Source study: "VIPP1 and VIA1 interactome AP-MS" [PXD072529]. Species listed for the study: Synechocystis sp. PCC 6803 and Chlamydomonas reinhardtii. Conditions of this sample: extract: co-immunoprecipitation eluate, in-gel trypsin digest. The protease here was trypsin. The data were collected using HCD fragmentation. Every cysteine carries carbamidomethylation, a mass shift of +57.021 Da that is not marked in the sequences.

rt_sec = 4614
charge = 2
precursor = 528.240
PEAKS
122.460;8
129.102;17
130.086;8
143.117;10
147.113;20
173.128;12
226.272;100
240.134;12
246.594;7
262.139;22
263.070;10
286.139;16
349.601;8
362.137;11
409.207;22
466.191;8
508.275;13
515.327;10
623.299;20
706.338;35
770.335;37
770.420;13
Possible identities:
1. DGIM[+15.9949]DVFDK: 99%
Mods: oxidation on M4
Molecular formula: C45H70N10O17S
Theoretical neutral mass: 1054.4641 Da
Bonds covered: 6 of 8
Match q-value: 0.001
From protein: Aconitate hydratase, mitochondrial (CHLRE_01g042750v5, A0A2K3E7I5)
Organism: Chlamydomonas reinhardtii
Precursor neutral mass: 1054.465 Da
Residues the ladder does not order: D1-I3
Assigned peaks: 770.335 -> y6, 706.338 -> y6-CH4SO, 409.207 -> y3, 262.139 -> y2, 623.299 -> y5, 147.113 -> y1, 129.102 -> y1-H2O, 286.139 -> b3, 508.275 -> y4, 362.137 -> int. M[+15.9949]DV, 130.086 -> y1-NH3